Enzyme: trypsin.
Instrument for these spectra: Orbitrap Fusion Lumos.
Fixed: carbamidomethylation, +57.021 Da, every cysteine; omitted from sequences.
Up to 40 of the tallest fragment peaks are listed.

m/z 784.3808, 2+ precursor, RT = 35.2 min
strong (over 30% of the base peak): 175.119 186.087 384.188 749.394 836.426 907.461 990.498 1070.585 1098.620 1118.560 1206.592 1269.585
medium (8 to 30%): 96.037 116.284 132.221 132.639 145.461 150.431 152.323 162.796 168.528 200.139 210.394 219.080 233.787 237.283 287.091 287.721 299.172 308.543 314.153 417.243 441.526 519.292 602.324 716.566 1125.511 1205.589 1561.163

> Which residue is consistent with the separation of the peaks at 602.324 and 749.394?
Observed 147.070, residue mass 147.068, matched to phenylalanine (F).

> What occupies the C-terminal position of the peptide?
R (arginine).

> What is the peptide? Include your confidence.
ANLSGAM[+15.9949]ASFGQLER (very high)

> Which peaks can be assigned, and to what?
{"175.119": "y1+", "417.243": "y3+", "602.324": "y5+", "749.394": "y6+", "836.426": "y7+", "907.461": "y8+", "1269.585": "y12+", "186.087": "b2+", "299.172": "b3+", "990.498": "y9-CH4SO+", "1118.560": "y11-CH4SO+", "1205.589": "y12-CH4SO+"}

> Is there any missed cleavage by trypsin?
None.

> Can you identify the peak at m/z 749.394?
Peak m/z 749.394 -> y6+: the last 6 residues (FGQLER), charge 1+.

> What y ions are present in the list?
y1, y3, y5, y6, y7, y8 and y12.